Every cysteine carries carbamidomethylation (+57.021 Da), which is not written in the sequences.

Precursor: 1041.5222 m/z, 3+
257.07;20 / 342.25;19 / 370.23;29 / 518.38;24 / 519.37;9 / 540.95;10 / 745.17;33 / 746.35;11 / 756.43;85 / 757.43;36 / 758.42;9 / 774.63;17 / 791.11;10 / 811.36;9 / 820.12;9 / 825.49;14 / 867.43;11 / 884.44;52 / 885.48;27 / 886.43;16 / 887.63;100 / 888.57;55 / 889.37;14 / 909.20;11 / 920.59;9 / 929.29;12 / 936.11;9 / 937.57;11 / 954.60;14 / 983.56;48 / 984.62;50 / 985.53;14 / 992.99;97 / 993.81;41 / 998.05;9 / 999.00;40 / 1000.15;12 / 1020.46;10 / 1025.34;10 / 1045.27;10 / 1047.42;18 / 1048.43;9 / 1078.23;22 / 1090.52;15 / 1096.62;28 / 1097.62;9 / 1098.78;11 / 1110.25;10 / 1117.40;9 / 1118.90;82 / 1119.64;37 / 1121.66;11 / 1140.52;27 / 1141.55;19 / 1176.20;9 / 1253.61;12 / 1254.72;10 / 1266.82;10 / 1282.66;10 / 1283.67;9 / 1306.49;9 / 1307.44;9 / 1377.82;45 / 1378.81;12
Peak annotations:
y_6 756.43
y_7 884.44
y_8 983.56
y_9 1096.62
y_11 1282.66
y_17^2+ 992.99
y_20^2+ 1118.90
b_5 370.23
b_9 774.63
b_10 887.63
b_11 984.62
b_14 1253.61
y_7-NH3 867.43
a_5 342.25
y_6 isotope 757.43
y_7 isotope 885.48
b_10 isotope 888.57
b_11 isotope 985.53
y_9 isotope 1097.62
b_14 isotope 1254.72
y_11 isotope 1283.67
Ranking:
1. GGAALPPPLLPPGDSEIEEGEIVQPEEEPR (fairly confident)
Modified residues: none
Precursor error: -0.2 ppm
Bond coverage: 11 of 29
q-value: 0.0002
Specificity: one end was not made by the enzyme
Order not shown by the fragments: G1-L5, P6-L9, P12-G13, S15-E19, G20-E21, P25-R30

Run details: Organism: Homo sapiens. Experimental condition: strain: HEK293 Flp-In T-REx; material: centrosome-nucleus complexes; extract: streptavidin pull-down (BioID). The peptides come from proteins digested with trypsin. MS instrument: Orbitrap Fusion | fragmentation: CID. Fragments were measured at unit resolution, so match them within 0.5 m/z.